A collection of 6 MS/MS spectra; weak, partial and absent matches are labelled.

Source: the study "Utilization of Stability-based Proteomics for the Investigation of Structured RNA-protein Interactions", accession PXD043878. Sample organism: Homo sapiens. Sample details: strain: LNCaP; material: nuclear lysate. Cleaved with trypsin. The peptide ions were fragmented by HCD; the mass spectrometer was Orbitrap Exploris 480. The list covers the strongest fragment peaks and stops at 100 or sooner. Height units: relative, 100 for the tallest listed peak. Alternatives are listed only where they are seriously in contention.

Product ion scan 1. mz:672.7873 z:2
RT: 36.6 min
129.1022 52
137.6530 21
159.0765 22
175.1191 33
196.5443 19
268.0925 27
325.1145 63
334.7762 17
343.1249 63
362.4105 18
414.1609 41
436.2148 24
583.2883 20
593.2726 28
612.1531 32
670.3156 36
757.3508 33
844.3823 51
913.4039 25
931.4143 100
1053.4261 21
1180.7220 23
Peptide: (-17.03)-QSSGASSSSFSSSR
Confidence: near certain
Not ruled out: none
Cleavages seen: 8 of 13
Measured neutral mass: 1343.560 Da
Interpreted peaks:
159.0765: internal-AS
175.1191: y1
268.0925: b3-18
325.1145: b4-18
343.1249: b4
414.1609: b5
436.2148: y4
583.2883: y5
670.3156: y6
757.3508: y7
844.3823: y8
913.4039: y9-18
931.4143: y9

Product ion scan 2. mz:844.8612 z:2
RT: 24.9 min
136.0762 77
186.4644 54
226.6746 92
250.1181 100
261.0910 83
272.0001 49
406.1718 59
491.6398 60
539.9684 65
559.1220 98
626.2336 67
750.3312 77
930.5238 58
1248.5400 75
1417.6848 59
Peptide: NYQQNYQNSESGEK
Confidence: toss-up
Not ruled out: none
Measured neutral mass: 1687.708 Da
Interpreted peaks:
136.0762: imm. Y
250.1181: a2
261.0910: b2-17
406.1718: b3
750.3312: y7

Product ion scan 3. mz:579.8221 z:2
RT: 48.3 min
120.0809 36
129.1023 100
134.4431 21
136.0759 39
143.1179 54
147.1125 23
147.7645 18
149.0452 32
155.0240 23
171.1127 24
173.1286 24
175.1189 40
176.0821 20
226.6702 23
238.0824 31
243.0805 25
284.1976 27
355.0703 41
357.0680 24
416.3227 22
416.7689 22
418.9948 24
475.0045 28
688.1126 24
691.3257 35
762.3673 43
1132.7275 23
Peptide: GIILAGTEEQK
Confidence: very likely
Not ruled out: none
Cleavages seen: 5 of 10
Measured neutral mass: 1157.630 Da
Interpreted peaks:
129.1023: y1-18
143.1179: a2
147.1125: y1
171.1127: b2
284.1976: b3
691.3257: y6
762.3673: y7

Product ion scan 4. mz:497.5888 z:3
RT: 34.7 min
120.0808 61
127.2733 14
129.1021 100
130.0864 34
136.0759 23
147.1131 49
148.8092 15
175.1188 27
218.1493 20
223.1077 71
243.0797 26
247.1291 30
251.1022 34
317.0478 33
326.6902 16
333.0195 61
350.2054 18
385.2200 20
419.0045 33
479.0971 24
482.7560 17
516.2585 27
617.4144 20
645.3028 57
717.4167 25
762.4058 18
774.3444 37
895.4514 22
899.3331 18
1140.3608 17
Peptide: VREMEEEAEKLK
Confidence: very likely
Not ruled out: none
Cleavages seen: 5 of 11
Measured neutral mass: 1489.745 Da
Interpreted peaks:
120.0808: b2-17^2
129.1021: y1-18
130.0864: y1-17
147.1131: y1
350.2054: y6-18^2
385.2200: b3
516.2585: b4
645.3028: b5
717.4167: y6
774.3444: b6

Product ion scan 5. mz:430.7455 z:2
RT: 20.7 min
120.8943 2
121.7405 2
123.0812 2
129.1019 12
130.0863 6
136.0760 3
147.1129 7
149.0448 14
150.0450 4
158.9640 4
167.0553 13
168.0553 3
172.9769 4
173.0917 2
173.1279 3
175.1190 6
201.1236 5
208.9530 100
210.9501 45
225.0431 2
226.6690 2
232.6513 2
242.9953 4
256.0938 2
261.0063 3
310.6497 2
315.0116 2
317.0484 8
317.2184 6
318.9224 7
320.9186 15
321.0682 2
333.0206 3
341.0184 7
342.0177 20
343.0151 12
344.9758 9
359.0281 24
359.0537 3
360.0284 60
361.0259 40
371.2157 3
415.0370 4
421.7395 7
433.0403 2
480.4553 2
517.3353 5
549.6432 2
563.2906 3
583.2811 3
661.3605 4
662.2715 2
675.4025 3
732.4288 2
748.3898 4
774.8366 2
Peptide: QGSATVGLK
Confidence: likely
Not ruled out: none
Measured neutral mass: 859.476 Da
Interpreted peaks:
129.1019: y1-18
130.0863: y1-17
147.1129: y1
256.0938: b3-17
317.2184: y3
421.7395: prec-18^2
517.3353: y5
583.2811: b7-18
675.4025: y7
732.4288: y8

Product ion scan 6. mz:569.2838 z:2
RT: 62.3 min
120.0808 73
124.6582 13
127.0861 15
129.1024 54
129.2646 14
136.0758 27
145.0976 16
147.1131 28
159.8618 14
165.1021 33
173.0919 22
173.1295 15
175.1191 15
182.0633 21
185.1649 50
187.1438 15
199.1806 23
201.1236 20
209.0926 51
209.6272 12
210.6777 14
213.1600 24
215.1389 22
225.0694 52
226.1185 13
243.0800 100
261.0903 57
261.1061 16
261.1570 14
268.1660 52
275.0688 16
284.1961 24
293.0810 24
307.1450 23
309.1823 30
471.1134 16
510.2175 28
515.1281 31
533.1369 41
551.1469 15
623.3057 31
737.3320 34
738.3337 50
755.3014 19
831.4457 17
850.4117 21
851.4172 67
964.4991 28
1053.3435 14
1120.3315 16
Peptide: VIAVADDFC(+57.02)K
Confidence: likely
Not ruled out: none
Measured neutral mass: 1136.553 Da
Interpreted peaks:
120.0808: imm. F
129.1024: y1-18
147.1131: y1
185.1649: a2
213.1600: b2
284.1961: b3
307.1450: y2
755.3014: y6